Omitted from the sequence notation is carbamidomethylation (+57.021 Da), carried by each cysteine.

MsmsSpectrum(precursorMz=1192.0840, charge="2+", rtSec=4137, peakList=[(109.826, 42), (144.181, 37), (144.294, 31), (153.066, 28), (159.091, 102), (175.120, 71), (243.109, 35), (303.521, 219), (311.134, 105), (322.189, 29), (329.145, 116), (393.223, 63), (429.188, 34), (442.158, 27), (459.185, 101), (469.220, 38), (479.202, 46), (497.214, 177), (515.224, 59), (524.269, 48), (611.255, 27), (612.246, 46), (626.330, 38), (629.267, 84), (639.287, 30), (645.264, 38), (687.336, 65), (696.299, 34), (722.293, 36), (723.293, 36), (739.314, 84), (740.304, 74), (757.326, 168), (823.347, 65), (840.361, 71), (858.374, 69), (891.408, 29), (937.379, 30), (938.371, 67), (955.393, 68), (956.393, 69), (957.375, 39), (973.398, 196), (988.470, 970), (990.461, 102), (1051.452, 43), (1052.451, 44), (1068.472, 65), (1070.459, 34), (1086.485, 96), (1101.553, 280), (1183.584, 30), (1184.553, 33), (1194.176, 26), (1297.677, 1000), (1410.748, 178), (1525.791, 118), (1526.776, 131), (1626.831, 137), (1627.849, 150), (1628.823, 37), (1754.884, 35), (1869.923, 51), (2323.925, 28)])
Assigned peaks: 175.12 = y1, 322.19 = y2, 393.22 = y3, 524.27 = y4, 891.41 = y7, 988.47 = y8, 1101.55 = y9, 1297.68 = y11, 1410.75 = y12, 1525.79 = y13, 1626.83 = y14, 1754.88 = y15, 329.15 = b4, 515.22 = b5, 629.27 = b6, 757.33 = b7, 858.37 = b8, 973.40 = b9, 1086.49 = b10, 153.07 = b2-H2O, 311.13 = b4-H2O, 497.21 = b5-H2O, 611.26 = b6-H2O, 612.25 = b6-NH3, 739.31 = b7-H2O, 740.30 = b7-NH3, 840.36 = b8-H2O, 955.39 = b9-H2O, 1068.47 = b10-H2O, 243.11 = int NQ, 429.19 = int WNQ, 459.19 = int NQTD, 159.09 = immonium W, 956.39 = b9-H2O iso1
First choice: (ac)-AGGTWNQTDLPVLPGFYMAFR
Match confidence: very strong, 99%
PTMs: acetylation on the N-terminus
Elemental formula: C111H159N27O30S
Precursor error: +2.8 ppm
Bonds covered: 14 of 20
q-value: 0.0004
Source protein: Phage tail sheath family protein (KB449_26455, A0ABT6TP64)
Observed mass: 2382.153 Da
Order taken from the database: A1-T4, P11-V12, G15-Y17

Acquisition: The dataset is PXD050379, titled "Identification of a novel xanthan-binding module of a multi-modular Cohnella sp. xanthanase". Sample organism: Cohnella sp. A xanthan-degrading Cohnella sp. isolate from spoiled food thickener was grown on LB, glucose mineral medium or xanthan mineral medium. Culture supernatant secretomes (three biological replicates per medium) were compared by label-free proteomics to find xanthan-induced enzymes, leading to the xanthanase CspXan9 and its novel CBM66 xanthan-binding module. Enzyme: trypsin. The fragmentation method was HCD, and the measurements were made on Q Exactive HF.